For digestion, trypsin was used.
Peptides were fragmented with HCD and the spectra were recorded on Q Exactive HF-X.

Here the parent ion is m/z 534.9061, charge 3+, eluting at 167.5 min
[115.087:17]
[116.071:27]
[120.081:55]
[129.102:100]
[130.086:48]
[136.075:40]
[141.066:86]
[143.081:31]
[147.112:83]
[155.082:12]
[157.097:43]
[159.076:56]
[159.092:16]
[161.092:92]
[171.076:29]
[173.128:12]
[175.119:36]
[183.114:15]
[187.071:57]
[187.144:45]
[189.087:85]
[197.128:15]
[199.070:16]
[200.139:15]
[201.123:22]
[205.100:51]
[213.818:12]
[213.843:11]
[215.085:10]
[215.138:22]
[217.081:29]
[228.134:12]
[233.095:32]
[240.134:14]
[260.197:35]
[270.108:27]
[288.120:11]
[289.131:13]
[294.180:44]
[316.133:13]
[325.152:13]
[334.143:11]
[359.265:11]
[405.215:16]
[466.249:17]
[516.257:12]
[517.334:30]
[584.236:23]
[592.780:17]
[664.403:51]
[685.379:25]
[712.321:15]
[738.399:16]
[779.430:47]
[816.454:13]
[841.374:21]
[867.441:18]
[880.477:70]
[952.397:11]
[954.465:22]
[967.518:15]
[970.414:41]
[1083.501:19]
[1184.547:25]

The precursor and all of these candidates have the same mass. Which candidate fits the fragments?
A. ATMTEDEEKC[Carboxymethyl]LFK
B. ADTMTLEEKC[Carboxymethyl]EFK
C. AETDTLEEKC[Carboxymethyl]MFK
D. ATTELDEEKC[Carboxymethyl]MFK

ADTMTLEEKC[Carboxymethyl]EFK, choice B.

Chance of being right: 0.99
Peak annotations: 120.081 [imm. F], 129.102 [y1-H2O], 130.086 [y1-NH3], 147.112 [y1], 159.076 [a2], 187.071 [b2], 270.108 [b3-H2O], 288.120 [b3], 294.180 [y2], 316.133 [int. TMT-H2O], 334.143 [int. TMT], 405.215 [y3-H2O], 584.236 [y4], 592.780 [y9++], 841.374 [y6], 952.397 [y7-H2O], 970.414 [y7], 1083.501 [y8], 1184.547 [y9]